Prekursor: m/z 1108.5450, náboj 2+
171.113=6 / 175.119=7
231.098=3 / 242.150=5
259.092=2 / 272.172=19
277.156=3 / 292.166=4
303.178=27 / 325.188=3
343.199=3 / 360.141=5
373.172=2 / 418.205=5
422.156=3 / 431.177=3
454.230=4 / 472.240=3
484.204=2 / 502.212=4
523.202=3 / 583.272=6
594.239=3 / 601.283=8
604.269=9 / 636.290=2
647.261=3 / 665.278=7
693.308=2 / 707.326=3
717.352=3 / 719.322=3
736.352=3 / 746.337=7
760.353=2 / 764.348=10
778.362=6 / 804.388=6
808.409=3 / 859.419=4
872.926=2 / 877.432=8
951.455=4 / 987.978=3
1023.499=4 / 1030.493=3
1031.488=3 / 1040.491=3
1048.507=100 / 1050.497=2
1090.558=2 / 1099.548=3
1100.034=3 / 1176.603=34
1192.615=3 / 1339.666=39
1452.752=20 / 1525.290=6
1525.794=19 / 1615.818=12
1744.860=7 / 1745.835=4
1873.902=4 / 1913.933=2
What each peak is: 171.113 b2, 175.119 y1, 231.098 internal TE, 242.150 b3, 259.092 internal EE, 277.156 internal YL, 292.166 internal YK, 303.178 y3, 325.188 b4-H2O, 343.199 b4, 360.141 internal TEE, 373.172 internal AATE, 418.205 y4, 422.156 internal EEY, 431.177 internal ATEE, 454.230 b5-H2O, 472.240 b5, 523.202 internal TEEY, 583.272 b6-H2O, 601.283 b6, 604.269 y6, 717.352 y7, 736.352 a7, 746.337 b7-H2O, 764.348 b7, 804.388 y8, 808.409 y14++, 859.419 b8-H2O, 872.926 y15++, 877.432 b8, 951.455 y9, 987.978 y17++, 1023.499 y18++, 1030.493 y10-H2O, 1031.488 y10-NH3, 1040.491 b9, 1048.507 y10, 1050.497 y19-NH3++, 1099.548 prec-H2O++, 1100.034 prec-NH3++, 1176.603 y11, 1339.666 y12, 1452.752 y13, 1615.818 y14, 1744.860 y15, 1873.902 y16, 1913.933 b17
Top candidate: VAATEEYLYKPFSIGEN(+0.98)GAR
Match confidence: confident, 99%
PTMs: deamidation on N17 | Formula: C100H150N24O33 | Precursor error: -1.9 ppm | Intensity explained: 82% | Backbone bonds with an ion: 16 of 19 | Precursor neutral mass: 2215.075 Da

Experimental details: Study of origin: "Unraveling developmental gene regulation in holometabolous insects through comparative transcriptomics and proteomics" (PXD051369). The sample was sourced from Bombyx mori. The sample: material: whole animal; time: egg, freshly laid (white); stage: egg. The digestion used trypsin. Setup: Orbitrap Exploris 480, HCD.